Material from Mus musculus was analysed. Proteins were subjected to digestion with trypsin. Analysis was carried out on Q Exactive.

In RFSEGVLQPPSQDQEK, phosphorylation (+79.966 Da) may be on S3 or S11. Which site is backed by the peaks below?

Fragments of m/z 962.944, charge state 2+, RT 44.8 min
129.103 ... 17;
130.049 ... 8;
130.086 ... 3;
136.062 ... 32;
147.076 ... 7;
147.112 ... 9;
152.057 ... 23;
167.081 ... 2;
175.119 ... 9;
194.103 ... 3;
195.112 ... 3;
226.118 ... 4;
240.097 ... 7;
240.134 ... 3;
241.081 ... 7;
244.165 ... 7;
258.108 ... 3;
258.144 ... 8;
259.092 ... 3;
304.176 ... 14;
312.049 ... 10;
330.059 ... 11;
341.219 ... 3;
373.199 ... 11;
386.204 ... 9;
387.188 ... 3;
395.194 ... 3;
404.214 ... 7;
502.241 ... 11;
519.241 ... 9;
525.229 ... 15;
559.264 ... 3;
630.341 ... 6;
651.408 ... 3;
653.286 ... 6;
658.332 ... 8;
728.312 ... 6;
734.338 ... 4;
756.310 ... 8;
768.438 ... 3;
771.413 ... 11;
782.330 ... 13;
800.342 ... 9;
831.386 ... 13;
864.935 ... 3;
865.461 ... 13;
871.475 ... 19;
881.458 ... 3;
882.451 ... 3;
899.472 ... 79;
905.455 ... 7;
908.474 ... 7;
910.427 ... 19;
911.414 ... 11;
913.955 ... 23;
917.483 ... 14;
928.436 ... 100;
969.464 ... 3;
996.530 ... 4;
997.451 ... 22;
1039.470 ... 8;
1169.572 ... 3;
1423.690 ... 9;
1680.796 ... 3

Modification site S3, peptide RFS[+79.9663]EGVLQPPSQDQEK. Putting the modification on S3 matches y(7) at 831.386, y(8) at 928.436 and b(8) at 997.451; putting it on S11 does not.

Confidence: 99%
Ions assigned:
- y(1), 147.112
- y(3), 404.214
- y(4), 519.241
- y(6), 734.338
- y(7), 831.386
- y(8), 928.436
- y(10), 1169.572
- b(2), 304.176
- b(6), 756.310
- b(8), 997.451
- y(1)-H2O, 129.103
- y(1)-NH3, 130.086
- y(2)-H2O, 258.144
- y(3)-H2O, 386.204
- y(3)-NH3, 387.188
- y(8)-H2O, 910.427
- y(8)-NH3, 911.414
- y(9)-NH3, 1039.470
- b(3)-H3PO4, 373.199
- b(4)-H3PO4, 502.241
- b(5)-H3PO4, 559.264
- b(6)-H3PO4, 658.332
- b(7)-H3PO4, 771.413
- b(8)-H3PO4, 899.472
- b(9)-H3PO4, 996.530
- b(13)-H3PO4, 1423.690
- b(15)-H3PO4, 1680.796
- a(6), 728.312
- p-H3PO4++, 913.955
- internal-PP, 195.112
- internal-QP, 226.118
- internal-QE-H2O, 240.097
- internal-QE, 258.108
- internal-VLQ, 341.219
- internal-PPSQD, 525.229
- internal-PPSQDQ, 653.286